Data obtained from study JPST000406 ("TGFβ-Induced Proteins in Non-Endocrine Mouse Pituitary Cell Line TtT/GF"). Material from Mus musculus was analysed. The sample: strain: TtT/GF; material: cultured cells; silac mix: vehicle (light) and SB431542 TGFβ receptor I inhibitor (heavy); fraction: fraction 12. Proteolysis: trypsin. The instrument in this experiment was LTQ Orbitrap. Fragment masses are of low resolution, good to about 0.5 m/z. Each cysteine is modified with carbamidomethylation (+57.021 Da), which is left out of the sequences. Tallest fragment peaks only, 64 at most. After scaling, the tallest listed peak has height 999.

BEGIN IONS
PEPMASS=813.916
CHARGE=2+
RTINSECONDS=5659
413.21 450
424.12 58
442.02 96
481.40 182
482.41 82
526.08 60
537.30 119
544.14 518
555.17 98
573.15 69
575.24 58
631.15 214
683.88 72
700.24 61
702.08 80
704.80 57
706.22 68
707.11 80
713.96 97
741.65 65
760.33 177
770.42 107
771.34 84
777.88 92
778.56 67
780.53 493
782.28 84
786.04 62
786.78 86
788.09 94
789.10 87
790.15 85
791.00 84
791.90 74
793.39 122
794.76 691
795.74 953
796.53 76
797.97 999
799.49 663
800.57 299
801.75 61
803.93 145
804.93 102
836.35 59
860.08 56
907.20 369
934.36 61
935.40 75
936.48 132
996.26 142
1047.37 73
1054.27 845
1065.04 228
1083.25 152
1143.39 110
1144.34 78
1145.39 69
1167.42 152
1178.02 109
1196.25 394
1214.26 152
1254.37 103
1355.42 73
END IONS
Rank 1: ISATSIFFESMPYK(+6), 99%
Modified residues: a heavy SILAC label on K14; Elemental formula: C70[13C]6H113N15O22S
Assignments: 413.21 -> y3+; 442.02 -> b5-H2O+; 526.08 -> y4-H2O+; 544.14 -> y4+; 555.17 -> b6-H2O+; 573.15 -> b6+; 575.24 -> y9-H2O++; 631.15 -> y5+; 702.08 -> b7-H2O+; 704.80 -> y12-H2O++; 713.96 -> y12++; 760.33 -> y6+; 907.20 -> y7+; 996.26 -> b9+; 1054.27 -> y8+; 1083.25 -> b10+; 1167.42 -> y9+; 1196.25 -> b11-H2O+; 1214.26 -> b11+; 1254.37 -> y10+; 1355.42 -> y11+